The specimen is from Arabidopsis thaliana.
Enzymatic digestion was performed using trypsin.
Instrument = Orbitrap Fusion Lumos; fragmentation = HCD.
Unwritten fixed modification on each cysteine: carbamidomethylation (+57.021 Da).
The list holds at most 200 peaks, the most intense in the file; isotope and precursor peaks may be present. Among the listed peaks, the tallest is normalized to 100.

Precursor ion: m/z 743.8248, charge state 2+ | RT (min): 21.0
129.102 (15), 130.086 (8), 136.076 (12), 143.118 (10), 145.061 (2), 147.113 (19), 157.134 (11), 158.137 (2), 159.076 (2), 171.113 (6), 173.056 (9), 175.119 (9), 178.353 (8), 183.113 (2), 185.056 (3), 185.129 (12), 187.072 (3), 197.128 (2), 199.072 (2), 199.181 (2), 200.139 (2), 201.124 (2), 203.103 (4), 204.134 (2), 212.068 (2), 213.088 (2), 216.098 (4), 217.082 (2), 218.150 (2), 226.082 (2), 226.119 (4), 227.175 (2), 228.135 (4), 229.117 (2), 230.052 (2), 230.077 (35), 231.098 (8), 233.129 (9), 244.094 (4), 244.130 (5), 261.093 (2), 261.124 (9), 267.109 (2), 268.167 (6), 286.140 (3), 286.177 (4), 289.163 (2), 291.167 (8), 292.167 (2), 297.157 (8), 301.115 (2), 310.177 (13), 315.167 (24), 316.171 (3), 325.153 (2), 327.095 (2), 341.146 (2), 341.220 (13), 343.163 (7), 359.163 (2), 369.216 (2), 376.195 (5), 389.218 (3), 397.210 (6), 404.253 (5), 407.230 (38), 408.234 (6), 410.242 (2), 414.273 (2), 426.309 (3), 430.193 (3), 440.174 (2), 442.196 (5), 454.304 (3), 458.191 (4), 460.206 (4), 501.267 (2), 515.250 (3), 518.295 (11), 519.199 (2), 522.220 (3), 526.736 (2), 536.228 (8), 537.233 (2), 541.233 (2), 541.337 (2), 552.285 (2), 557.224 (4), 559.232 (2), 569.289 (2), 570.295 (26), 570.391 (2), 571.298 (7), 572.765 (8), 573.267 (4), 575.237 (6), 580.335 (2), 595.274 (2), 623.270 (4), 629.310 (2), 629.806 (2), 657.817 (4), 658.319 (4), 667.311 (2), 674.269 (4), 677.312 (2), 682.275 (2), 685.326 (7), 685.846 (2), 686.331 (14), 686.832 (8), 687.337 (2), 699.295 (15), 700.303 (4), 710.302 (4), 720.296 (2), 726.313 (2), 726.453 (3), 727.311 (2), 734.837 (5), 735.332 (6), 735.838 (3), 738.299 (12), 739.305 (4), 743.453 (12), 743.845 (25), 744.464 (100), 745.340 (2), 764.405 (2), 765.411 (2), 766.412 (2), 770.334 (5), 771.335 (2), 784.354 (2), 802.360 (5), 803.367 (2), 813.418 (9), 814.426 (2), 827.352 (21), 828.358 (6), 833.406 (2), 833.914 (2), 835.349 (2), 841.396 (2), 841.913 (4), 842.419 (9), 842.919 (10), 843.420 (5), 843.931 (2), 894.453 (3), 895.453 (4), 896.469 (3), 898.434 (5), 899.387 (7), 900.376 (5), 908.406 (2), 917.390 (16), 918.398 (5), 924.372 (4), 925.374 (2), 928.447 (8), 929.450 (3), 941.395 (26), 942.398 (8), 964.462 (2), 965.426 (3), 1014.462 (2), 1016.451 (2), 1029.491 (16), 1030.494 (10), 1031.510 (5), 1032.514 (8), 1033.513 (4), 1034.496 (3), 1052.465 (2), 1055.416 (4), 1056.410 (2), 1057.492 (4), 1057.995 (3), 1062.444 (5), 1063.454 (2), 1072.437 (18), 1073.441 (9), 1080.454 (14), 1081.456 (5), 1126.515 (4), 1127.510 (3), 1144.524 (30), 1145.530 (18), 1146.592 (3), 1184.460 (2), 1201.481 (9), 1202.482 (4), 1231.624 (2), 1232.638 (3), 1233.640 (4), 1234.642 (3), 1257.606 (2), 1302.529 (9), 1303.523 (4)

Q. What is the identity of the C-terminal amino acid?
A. R (arginine).

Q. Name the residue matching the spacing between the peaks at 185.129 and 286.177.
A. Between the peaks lies a gap of 101.048, matching threonine (T), for which the residue mass is 101.048.

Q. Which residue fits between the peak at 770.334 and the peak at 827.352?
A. gap=57.018; residue=glycine (G); residue mass=57.021

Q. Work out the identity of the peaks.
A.
  136.076 imm Y
  157.134 a2
  158.137 a2 iso1
  175.119 y1
  185.129 b2
  268.167 b3-H2O
  286.177 b3
  289.163 y2
  376.195 y3
  397.210 b4-H2O
  519.199 y4-NH3
  536.228 y4
  537.233 y4 iso1
  699.295 y5
  700.303 y5 iso1
  770.334 y6
  771.335 y6 iso1
  827.352 y7
  828.358 y7 iso1
  924.372 y8-NH3
  925.374 y8-NH3 iso1
  941.395 y8
  942.398 y8 iso1
  1055.416 y9-NH3
  1072.437 y9
  1073.441 y9 iso1
  1184.460 y10-NH3
  1201.481 y10
  1202.482 y10 iso1
  1302.529 y11
  1303.523 y11 iso1

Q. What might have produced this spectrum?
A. ALTEMNGAYCSNR, 0.99